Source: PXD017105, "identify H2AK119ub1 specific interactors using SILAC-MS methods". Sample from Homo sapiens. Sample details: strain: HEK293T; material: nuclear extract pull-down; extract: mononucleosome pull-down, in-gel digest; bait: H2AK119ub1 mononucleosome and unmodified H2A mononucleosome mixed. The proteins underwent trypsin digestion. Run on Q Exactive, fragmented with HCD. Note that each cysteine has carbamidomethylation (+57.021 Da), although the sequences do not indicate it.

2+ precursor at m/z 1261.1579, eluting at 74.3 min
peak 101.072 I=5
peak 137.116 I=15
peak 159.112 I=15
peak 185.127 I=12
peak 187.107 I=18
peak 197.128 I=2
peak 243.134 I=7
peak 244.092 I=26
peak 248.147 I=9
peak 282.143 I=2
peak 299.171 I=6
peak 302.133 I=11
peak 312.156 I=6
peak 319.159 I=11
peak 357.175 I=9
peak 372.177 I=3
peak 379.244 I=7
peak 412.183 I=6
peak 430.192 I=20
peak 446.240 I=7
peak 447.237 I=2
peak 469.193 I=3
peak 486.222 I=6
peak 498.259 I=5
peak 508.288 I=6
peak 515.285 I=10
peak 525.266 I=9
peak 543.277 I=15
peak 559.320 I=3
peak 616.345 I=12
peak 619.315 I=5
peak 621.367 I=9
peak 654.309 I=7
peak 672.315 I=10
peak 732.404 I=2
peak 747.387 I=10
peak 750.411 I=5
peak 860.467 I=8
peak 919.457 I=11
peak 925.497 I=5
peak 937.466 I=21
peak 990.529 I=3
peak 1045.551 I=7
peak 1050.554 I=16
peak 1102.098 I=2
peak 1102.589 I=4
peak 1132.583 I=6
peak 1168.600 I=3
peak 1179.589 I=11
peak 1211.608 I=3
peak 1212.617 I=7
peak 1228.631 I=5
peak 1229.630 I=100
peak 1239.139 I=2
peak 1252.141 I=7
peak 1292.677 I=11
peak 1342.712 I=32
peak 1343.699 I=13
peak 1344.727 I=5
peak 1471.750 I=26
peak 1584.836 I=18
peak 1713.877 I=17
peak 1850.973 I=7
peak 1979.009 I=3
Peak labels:
185.127  y1
299.171  y2
446.240  y3
559.320  y4
616.345  y5
747.387  y6
860.467  y7
1045.551  y9
1132.583  y10
1229.630  y11
1342.712  y12
1471.750  y13
1584.836  y14
1713.877  y15
925.497  y16++
1979.009  y17
187.107  b2
302.133  b3
430.192  b4
543.277  b5
672.315  b6
937.466  b8
1050.554  b9
1179.589  b10
1292.677  b11
282.143  y2-NH3
1211.608  y11-H2O
1212.617  y11-NH3
412.183  b4-H2O
525.266  b5-H2O
654.309  b6-H2O
919.457  b8-H2O
159.112  a2
1252.141  prec-H2O++
243.134  int(LE)
244.092  int(DQ)
357.175  int(DQL)
372.177  int(EIE)
379.244  int(LEK[+8.0142])
508.288  int(LEK[+8.0142]E)
101.072  imm Q
Sequence: SVDQLEK[+8.0142]EIELPSGQLMGLFNR[+10.0083]
Reliability: secure
Not ruled out: none in contention
Modifications: a heavy SILAC label on K7 and a heavy SILAC label on R22; Molecular formula: C97[13C]12H179N23[15N]6O36S; Theoretical neutral mass: 2520.3013 Da; Error: -0.0 ppm; Cleavages seen: 19 of 21; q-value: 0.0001; Source protein: RNA cytidine acetyltransferase (NAT10, Q9H0A0); Protein's organism: Homo sapiens; Observed mass: 2520.301 Da